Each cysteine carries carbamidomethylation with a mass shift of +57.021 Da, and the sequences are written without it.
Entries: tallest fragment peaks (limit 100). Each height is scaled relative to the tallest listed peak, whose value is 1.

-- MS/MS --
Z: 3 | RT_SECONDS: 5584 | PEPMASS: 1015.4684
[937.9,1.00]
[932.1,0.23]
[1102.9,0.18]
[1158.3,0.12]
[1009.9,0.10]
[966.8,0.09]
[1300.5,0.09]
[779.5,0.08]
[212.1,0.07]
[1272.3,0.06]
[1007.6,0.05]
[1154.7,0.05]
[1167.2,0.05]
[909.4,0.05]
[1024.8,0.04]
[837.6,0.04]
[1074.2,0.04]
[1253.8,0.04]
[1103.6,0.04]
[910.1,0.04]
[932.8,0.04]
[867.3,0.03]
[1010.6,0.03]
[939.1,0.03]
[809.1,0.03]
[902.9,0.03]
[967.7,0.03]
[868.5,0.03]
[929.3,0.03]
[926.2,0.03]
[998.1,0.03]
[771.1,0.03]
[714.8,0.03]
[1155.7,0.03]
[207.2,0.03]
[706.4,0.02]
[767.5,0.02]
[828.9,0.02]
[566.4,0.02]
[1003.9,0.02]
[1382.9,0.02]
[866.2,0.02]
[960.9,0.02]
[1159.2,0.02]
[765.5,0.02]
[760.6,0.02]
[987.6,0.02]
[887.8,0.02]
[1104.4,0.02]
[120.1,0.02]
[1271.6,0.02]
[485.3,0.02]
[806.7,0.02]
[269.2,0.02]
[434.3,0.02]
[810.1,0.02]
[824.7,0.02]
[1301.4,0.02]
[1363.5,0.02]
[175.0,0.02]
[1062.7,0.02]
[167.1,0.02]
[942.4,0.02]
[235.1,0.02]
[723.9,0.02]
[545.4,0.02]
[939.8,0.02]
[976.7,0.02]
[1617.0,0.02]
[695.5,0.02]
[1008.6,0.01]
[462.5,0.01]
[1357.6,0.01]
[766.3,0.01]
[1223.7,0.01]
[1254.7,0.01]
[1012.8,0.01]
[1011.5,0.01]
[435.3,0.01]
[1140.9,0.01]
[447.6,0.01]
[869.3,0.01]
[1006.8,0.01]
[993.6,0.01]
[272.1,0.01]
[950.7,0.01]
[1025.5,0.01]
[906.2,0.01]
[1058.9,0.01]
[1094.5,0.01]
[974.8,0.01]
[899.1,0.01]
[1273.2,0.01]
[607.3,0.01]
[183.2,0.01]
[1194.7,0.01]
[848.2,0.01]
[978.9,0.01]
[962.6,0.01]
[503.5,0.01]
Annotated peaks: a2 (207.2); y4 (566.4); y13^2 (760.6); y14^2 (809.1); y7 (837.6); y15^2 (866.2); y24^3 (867.3); y26^3 (937.9); y27^3 (966.8); y9 (1007.6); y9 isotope (1008.6); p-H2O^3 (1009.9); b19-H2O^2 (1010.6); y18^2 (1024.8); y19^2 (1074.2); y20^2 (1102.9); y10 (1154.7); y10 isotope (1155.7); y11 (1253.8); y11 isotope (1254.7); y24^2 (1300.5); y12 (1382.9)
Candidate: FSPNGPIQGVDDSNPHEVFGLAAEMMER (99%)
Mods: none
Molecular formula: C131H198N36O44S2
Calculated mass: 3043.3804 Da
Mass error: +1.0 ppm
Matched intensity: 51%
Cleavages seen: 15 of 27
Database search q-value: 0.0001
Precursor neutral mass: 3043.383 Da
Order taken from the database: P3-N4, G5-Q8, D11-S13, G20-L21, A22-E24, M25-R28

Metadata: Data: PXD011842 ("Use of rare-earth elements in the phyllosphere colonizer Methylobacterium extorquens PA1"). The sample was obtained from Methylorubrum extorquens PA1. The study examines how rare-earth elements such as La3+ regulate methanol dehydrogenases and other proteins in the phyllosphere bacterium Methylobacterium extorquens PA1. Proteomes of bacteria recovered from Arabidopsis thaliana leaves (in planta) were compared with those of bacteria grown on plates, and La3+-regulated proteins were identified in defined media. Recorded for this sample: strain: PA1; material: bacterial cells. Digestion protease: trypsin. Which instrument and fragmentation? Orbitrap Fusion and HCD. Expect fragment mass errors of up to 0.5 m/z.